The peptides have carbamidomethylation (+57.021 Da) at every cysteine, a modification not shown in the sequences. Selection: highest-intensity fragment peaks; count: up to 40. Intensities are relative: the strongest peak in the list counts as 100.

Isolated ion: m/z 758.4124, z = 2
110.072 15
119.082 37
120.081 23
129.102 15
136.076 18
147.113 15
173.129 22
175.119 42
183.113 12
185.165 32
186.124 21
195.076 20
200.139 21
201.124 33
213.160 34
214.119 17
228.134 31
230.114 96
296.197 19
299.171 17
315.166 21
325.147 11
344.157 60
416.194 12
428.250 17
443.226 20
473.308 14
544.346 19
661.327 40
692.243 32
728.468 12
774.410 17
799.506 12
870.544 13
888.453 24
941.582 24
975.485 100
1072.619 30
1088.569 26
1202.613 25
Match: LSLNISNLGNLSDR
Est. probability: 99%
PTMs: none
Calculated monoisotopic mass: 1514.8053 Da
Backbone bonds with an ion: 8 of 13
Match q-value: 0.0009
Order not shown by the fragments: L1-S2, G9-D13
Annotated peaks:
- a2, 173.129
- y1, 175.119
- b2-H2O, 183.113
- b2, 201.124
- b3-H2O, 296.197
- SLN internal, 315.166
- b4, 428.250
- y6, 661.327
- y7, 774.410
- y8, 888.453
- y9, 975.485
- y10, 1088.569
- y11, 1202.613

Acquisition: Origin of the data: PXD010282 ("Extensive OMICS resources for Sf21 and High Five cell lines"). Species in the dataset: Spodoptera frugiperda and Trichoplusia ni. Experimental condition: strain: Sf21; material: cells; extract: tryptic peptides, high pH reversed-phase prefractionated; method: MaxQuant Andromeda peak list, HCD FTMS. Cleaved with trypsin. Peaks come from MaxQuant's processed lists, in which most multiply charged fragments are given as 1+.